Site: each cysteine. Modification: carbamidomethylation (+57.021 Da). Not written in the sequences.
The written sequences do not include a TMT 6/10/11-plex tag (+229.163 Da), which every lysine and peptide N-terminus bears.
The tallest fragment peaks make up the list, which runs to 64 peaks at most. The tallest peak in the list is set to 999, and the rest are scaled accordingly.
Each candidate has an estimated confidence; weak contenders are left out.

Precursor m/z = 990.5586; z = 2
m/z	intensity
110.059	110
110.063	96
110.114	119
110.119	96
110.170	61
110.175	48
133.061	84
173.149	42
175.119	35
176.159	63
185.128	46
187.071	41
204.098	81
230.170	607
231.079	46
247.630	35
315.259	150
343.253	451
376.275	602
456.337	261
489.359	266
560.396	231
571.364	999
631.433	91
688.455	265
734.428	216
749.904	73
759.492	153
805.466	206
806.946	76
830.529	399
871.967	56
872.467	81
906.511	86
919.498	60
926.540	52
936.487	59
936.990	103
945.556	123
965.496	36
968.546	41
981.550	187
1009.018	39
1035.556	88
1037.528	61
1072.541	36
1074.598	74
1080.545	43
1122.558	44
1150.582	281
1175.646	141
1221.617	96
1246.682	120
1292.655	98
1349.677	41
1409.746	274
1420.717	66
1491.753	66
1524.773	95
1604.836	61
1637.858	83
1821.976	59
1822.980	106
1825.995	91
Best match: LLDYATEDAAGAALK
Confidence: 99%
Modified residues: only the fixed ones
Precursor mass error: +2.3 ppm
Explained intensity: 77%
Precursor neutral mass: 1979.103 Da
Termini: one end was not made by the enzyme
Order not fixed by the main ion series: none
Matched peaks: internal AL (185.128); internal DA (187.071); tag ion (230.170); a1+ (315.259); b1+ (343.253); y1+ (376.275); b2+ (456.337); y2+ (489.359); y3+ (560.396); b3+ (571.364); y4+ (631.433); y5+ (688.455); b4+ (734.428); y6+ (759.492); b5+ (805.466); y7+ (830.529); b6+ (906.511); y8+ (945.556); prec-H2O++ (981.550); b7+ (1035.556); y9+ (1074.598); b8+ (1150.582); y10+ (1175.646); b9+ (1221.617); y11+ (1246.682); b10+ (1292.655); b11+ (1349.677); y12+ (1409.746); b12+ (1420.717); b13+ (1491.753); y13+ (1524.773); b14+ (1604.836); y14+ (1637.858)

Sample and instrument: The analysed material came from Oceanidesulfovibrio marinus. Sample conditions: run type: fraction series; strain: CS1; material: cells. Proteolysis: trypsin. Fragmentation: HCD; instrument: Q Exactive Plus.